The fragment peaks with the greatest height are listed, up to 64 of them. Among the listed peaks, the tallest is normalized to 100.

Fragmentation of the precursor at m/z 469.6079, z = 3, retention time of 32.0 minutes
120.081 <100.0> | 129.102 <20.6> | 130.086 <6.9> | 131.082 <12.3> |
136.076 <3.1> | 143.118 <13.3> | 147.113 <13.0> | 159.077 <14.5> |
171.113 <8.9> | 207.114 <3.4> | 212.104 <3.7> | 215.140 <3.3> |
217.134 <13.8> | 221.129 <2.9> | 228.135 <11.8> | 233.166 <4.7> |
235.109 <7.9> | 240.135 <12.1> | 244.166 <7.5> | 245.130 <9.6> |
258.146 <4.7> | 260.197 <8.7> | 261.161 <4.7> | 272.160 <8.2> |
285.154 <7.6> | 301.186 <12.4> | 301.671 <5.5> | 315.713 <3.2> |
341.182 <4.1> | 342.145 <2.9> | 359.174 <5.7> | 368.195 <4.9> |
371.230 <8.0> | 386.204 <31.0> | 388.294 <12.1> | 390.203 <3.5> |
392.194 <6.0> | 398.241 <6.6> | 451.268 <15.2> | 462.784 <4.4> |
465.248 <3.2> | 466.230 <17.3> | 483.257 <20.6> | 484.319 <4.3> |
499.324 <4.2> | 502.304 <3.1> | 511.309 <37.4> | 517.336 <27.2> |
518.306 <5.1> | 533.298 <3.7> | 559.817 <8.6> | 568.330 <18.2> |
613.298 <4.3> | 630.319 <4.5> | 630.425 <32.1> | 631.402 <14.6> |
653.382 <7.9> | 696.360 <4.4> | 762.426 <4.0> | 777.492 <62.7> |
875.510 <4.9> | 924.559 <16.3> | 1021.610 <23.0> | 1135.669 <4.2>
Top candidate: TGINPFFIEKIK [secure]
Modified residues: none
Calculated mass: 1405.7969 Da
Matched intensity: 85%
Backbone bonds with an ion: 11 of 11
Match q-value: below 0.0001
Taxon: Methanococcus maripaludis
Precursor neutral mass: 1405.802 Da
Fragment ions: y1 +K 147.113; y2 +I 260.197; y3 +K 388.294; y4 +E 517.336; y5 +I 630.425; y5^2 315.713; y6 +F 777.492; y7 +F 924.559; y7^2 462.784; y8 +P 1021.610; y8^2 511.309; y9^2 +N 568.330; y11^2 +GI 653.382; b2 +TG 159.077; b3 +I 272.160; b4 +N 386.204; b5 +P 483.257; y1-18 129.102; y1-17 130.086; y4-18 499.324; y8-18^2 502.304; y9-17^2 559.817; b4-18 368.195; b5-18 465.248; b5-17 466.230; b6-17 613.298; a2 131.082; a3 244.166; internal GI-28 143.118; internal GI 171.113; internal NP 212.104; internal PF-28 217.134; internal IN 228.135; internal FI-28 233.166; internal EK-18 240.135; internal PF 245.130; internal EK 258.146; internal FI 261.161; internal GIN 285.154; internal NPF 359.174; internal IEK 371.230; internal FIE 390.203; internal PFFIEK 762.426; immonium F 120.081

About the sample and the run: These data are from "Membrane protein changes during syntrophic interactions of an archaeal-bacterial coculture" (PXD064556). The study's record names Nitratidesulfovibrio vulgaris str. Hildenborough and Methanococcus maripaludis S2. Sample conditions: treatment: monoculture; material: whole cells; medium: CCMA medium, anaerobic, 37 °C; time: stationary phase. Protein cleavage by trypsin. Instrument = Orbitrap Exploris 480; fragmentation = HCD.